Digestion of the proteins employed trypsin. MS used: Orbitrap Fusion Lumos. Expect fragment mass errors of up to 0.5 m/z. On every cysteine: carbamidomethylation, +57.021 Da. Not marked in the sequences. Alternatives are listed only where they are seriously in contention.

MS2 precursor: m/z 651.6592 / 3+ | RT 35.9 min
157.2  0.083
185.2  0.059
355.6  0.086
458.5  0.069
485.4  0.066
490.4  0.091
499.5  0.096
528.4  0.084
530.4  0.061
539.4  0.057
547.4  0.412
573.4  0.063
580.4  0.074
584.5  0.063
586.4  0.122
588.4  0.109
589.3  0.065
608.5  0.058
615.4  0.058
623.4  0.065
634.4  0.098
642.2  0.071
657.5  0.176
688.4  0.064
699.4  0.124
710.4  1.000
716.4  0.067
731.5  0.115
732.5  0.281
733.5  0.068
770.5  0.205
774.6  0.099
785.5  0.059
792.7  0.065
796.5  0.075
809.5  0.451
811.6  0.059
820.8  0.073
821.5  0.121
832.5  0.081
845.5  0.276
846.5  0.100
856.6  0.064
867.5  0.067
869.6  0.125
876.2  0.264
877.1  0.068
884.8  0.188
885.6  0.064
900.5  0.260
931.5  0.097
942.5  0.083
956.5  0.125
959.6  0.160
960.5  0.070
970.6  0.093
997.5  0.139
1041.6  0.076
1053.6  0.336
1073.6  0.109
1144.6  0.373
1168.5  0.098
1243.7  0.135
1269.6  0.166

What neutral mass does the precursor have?
From (m/z − 1.00728) × 3 we get 1951.956 Da.

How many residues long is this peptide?
Residue count: 16.

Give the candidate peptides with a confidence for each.
ALQGWKTDPFVYGWER [0.99]

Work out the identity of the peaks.
157.2 → a2 or y1-H2O
185.2 → b2
490.4 → y3 or b9-H2O++
499.5 → b9++
528.4 → a5
530.4 → y4-NH3
539.4 → b5-NH3
547.4 → y4
699.4 → y11++
710.4 → y5
732.5 → b13++
785.5 → b7
792.7 → y12++
809.5 → y6
820.8 → y13++
876.2 → y14-H2O++
900.5 → b8
956.5 → y7
997.5 → b9
1053.6 → y8
1144.6 → b10
1168.5 → y9
1243.7 → b11
1269.6 → y10

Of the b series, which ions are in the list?
b2, b7, b8, b9, b10, b11 and b13.

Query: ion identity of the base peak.
That's y5 at m/z 710.4, in other words the last 5 residues (YGWER), charge 1+.